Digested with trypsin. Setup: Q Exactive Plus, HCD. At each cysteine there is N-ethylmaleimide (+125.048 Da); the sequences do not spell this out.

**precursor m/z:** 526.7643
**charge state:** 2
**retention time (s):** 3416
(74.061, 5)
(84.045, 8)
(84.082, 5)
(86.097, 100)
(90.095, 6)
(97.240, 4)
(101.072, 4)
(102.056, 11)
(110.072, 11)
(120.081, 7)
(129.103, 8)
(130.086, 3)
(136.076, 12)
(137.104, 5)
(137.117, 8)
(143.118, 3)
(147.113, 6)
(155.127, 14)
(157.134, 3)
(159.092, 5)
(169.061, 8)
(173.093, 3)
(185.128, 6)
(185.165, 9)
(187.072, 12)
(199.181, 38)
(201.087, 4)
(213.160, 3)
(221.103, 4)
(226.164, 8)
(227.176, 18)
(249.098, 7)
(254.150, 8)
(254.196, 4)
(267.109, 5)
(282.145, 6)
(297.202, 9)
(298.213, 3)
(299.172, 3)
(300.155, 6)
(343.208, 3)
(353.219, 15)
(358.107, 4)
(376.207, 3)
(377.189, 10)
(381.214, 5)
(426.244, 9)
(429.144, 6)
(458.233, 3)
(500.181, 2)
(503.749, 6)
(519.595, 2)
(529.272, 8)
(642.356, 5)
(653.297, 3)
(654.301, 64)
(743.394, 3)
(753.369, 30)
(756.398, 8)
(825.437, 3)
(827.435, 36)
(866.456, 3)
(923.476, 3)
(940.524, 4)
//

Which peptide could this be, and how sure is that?
EGLVCEAAK[+8.0142], 99%

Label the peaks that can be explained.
[(84.045, "imm E-H2O"), (86.097, "imm L/I"), (102.056, "a1+"), (137.117, "y1-H2O+"), (155.127, "y1+"), (169.061, "b2-H2O+"), (173.093, "EA-CO internal"), (185.165, "LV-CO internal"), (187.072, "b2+"), (201.087, "EA internal"), (213.160, "LV internal"), (226.164, "y2+"), (282.145, "b3-H2O+"), (297.202, "y3+"), (300.155, "b3+"), (358.107, "CE internal"), (377.189, "y6++"), (381.214, "b4-H2O+"), (426.244, "y4+"), (429.144, "CEA internal"), (500.181, "CEAA internal"), (654.301, "y5+"), (753.369, "y6+"), (866.456, "y7+"), (923.476, "y8+")]

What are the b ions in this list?
b2 and b3.

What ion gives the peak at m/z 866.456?
The ion at m/z 866.456 is y7+, corresponding to the last 7 residues (LVCEAAK), charge 1+.

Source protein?
Multifunctional fusion protein (P5CDh1, Q8T3P0), residues 377 to 385.

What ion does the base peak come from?
The annotation at m/z 86.097 is imm L/I, which stands for the immonium ion of leucine or isoleucine.